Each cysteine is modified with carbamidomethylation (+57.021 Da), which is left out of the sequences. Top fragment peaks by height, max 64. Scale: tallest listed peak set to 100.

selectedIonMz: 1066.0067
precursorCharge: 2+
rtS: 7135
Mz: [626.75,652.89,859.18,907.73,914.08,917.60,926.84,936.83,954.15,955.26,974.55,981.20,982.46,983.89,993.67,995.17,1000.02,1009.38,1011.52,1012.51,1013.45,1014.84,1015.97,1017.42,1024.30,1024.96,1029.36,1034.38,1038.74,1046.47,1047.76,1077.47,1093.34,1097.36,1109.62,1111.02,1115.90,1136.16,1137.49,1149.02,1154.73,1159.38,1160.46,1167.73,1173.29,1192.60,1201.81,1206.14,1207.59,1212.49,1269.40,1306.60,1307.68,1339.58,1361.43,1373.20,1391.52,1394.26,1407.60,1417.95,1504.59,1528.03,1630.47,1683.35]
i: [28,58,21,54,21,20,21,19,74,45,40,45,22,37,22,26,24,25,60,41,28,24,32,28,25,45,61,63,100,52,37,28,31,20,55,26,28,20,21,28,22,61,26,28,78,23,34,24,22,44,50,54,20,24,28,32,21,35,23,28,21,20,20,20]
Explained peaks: 1159.38 = y9+ | 1306.60 = y10+ +F | 1407.60 = y11+ +T | 1504.59 = y12-NH3+ | 1361.43 = b11-H2O+ | 1160.46 = y9+ 13C | 1307.68 = y10+ 13C
Peptide candidates:
#1 DTYETNTFFFLVFDLMK 0.90
Chemical formula: C102H143N19O29S; Precursor error: -1.5 ppm; Intensity explained: 11%; Cleavages seen: 3 of 16; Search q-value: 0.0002; Measured neutral mass: 2129.999 Da; Stretches of unproven order: D1-N6, F9-K17

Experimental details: Proteolysis: trypsin. The fragments were produced by CID. Fragment tolerance: 0.5 m/z.